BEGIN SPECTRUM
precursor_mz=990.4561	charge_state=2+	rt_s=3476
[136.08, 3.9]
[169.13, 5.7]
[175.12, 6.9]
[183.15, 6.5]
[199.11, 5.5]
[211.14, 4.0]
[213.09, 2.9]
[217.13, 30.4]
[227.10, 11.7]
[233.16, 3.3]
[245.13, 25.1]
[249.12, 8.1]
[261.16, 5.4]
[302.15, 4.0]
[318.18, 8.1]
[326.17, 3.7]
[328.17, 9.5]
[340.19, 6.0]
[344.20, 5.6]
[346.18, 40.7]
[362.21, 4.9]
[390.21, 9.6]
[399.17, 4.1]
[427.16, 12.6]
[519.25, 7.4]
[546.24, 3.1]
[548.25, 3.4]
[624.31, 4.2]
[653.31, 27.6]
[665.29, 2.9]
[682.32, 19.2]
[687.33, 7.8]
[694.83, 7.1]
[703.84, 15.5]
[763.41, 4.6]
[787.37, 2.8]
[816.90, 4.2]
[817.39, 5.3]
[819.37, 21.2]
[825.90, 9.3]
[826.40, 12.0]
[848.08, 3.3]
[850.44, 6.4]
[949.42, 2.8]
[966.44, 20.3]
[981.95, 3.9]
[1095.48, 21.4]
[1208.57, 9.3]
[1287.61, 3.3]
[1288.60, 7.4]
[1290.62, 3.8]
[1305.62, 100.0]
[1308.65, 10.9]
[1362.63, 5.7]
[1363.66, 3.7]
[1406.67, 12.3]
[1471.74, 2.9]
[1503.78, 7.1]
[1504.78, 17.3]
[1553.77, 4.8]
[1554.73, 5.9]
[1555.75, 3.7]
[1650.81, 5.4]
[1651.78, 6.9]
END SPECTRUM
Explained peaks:
* 1305.62 = y10
* 346.18 = int(PFT)
* 217.13 = int(PF-CO)
* 653.31 = y10^2
* 245.13 = int(PF)
* 1095.48 = y8
* 819.37 = y6
* 966.44 = y7
* 682.32 = y5
* 703.84 = y11^2
* 427.16 = b4
* 1406.67 = y11
* 826.40 = y13^2 iso1
* 390.21 = y3
* 328.17 = int(PFT-H2O)
* 825.90 = y13^2
* 1208.57 = y9
* 249.12 = int(FT)
* 1288.60 = y10-NH3
* 519.25 = y4
* 694.83 = y11-H2O^2
* 175.12 = y1
* 183.15 = int(PI-CO)
* 340.19 = int(PIE)
* 344.20 = int(VPF)
* 199.11 = int(TP)
* 817.39 = y13-NH3^2
* 816.90 = y13-H2O^2
* 624.31 = int(PIEFH)
* 399.17 = a4
* 211.14 = int(PI)
* 136.08 = Imm-Y
* 548.25 = y8^2
* 1287.61 = y10-H2O
* 665.29 = y5-NH3
* 949.42 = y7-NH3
* 787.37 = int(PIEFHY)
Plausible peptides:
* C[Pyro-carbamidomethyl]SVPFTPIEFHYENTR: 0.70
* something unlisted: 0.30
Observed mass: 1978.898 Da

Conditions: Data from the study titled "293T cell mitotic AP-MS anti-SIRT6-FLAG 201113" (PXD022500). Sample: Homo sapiens. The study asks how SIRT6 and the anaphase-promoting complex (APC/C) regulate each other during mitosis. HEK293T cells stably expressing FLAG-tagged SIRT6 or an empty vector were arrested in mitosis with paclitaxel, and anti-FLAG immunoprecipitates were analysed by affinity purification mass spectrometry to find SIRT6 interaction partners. Recorded for this sample: strain: HEK293T; material: cells; treatment: paclitaxel (mitotic arrest); time: mitosis; medium: DMEM with 10% fetal bovine serum; extract: anti-FLAG immunoprecipitation, in-gel digest. The proteins underwent trypsin digestion. The fragmentation method was HCD, and the measurements were made on Q Exactive HF.